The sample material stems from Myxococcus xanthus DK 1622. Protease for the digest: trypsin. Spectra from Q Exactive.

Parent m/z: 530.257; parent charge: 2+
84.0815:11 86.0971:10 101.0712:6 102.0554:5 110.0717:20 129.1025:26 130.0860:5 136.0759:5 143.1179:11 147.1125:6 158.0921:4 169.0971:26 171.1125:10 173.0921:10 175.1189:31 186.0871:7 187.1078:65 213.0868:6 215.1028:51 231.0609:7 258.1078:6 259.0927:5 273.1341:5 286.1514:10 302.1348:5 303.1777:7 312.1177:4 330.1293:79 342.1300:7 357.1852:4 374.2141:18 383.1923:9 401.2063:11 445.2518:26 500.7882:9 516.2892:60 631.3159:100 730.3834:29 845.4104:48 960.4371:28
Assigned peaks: {"y1": 175.1189, "y2": 303.1777, "y3": 374.2141, "y4": 445.2518, "y5": 516.2892, "y6": 631.3159, "y7": 730.3834, "y8": 845.4104, "y9": 960.4371, "b2": 215.1028, "b3": 330.1293, "y1-NH3": 158.0921, "y2-NH3": 286.1514, "y3-NH3": 357.1852, "b3-H2O": 312.1177, "a2": 187.1078, "a3": 302.1348, "internal-DD": 231.0609, "internal-DAA": 258.1078, "immonium Q": 101.0712}
Rank 1: VDDVDAAAQR, 99%
Mods: none | Monoisotopic mass: 1058.4993 Da | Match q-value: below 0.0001 | Source protein: Glyoxalase family protein (MXAN_5527, Q1D103) | Position in protein: 94-103 | Organism: Myxococcus xanthus | Neutral mass: 1058.499 Da | Stretches of unproven order: none